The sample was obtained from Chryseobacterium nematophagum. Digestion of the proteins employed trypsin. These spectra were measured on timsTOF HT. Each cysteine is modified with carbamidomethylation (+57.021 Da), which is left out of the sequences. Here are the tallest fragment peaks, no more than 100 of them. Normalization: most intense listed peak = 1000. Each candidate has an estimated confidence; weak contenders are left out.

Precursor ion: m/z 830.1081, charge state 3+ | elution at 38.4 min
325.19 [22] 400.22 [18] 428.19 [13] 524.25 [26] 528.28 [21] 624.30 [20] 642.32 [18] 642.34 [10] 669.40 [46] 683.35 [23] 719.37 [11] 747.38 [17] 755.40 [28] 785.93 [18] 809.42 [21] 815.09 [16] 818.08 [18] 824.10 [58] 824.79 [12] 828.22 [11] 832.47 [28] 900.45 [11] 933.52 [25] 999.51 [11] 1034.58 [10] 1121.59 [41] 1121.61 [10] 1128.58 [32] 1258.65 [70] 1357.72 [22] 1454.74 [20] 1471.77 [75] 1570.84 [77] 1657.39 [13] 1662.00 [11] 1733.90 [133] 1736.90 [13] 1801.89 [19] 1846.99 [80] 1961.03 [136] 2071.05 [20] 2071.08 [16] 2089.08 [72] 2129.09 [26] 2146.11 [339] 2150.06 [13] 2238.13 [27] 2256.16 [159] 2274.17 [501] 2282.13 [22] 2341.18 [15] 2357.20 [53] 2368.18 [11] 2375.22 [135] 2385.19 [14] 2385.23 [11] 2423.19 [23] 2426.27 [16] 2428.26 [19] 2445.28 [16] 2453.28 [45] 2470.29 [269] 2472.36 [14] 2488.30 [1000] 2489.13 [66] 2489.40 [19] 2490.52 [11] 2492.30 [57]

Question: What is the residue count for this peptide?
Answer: 22 residues.

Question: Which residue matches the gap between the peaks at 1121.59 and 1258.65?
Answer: The residue mass of histidine (H) is 137.06, which matches the gap of 137.06.

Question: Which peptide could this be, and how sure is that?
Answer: LTQGQNLYVNVHSTTYPQGLVR
Probability correct: 99%

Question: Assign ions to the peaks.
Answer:
b3-H2O 325.19
b4 400.22
int QGQN 428.19
b5 528.28
b6 642.32
y6 669.40
b13-NH3²⁺ 719.37
b7 755.40
y14²⁺ 785.93
p-H2O³⁺ 824.10
y7 832.47
b8-H2O 900.45
y8 933.52
y10 1121.59
y20-H2O²⁺ 1128.58
y11 1258.65
y12 1357.72
b13 1454.74
y13 1471.77
y14 1570.84
y15 1733.90
b16-H2O 1801.89
y16 1846.99
y17 1961.03
y18-H2O 2071.08
y18 2089.08
y19-NH3 2129.09
y19 2146.11
y20-H2O 2256.16
y20 2274.17
y21-H2O 2357.20
y21 2375.22
p 2488.30

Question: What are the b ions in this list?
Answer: b4, b5, b6, b7 and b13.